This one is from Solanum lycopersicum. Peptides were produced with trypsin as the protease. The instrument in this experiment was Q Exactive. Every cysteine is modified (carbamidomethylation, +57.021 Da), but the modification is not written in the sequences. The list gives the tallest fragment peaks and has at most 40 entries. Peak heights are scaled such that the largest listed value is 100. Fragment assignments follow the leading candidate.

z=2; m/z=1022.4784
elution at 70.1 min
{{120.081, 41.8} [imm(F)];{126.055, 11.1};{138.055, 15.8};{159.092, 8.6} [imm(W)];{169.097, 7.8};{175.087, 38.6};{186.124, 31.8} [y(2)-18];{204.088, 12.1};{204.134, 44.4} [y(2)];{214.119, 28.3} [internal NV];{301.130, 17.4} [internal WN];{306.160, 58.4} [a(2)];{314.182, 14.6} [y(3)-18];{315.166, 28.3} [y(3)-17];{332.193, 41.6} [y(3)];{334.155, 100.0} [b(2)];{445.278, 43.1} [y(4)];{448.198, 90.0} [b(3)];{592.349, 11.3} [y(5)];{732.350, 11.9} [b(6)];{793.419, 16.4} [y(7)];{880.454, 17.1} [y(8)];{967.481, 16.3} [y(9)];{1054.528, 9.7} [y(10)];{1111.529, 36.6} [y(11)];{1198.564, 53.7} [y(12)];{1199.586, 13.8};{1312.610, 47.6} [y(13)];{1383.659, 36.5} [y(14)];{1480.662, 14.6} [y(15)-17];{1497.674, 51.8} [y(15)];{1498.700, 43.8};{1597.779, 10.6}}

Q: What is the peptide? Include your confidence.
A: {"FWNVNANSGSSSSNFLQGK": "99%"}

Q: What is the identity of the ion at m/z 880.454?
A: The identity of the m/z 880.454 peak is y(8): the last 8 residues (SSNFLQGK), charge 1+.

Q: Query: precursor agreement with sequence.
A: The theoretical m/z is 1022.4796, which gives an error of -1.2 ppm.

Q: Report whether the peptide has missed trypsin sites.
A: Zero.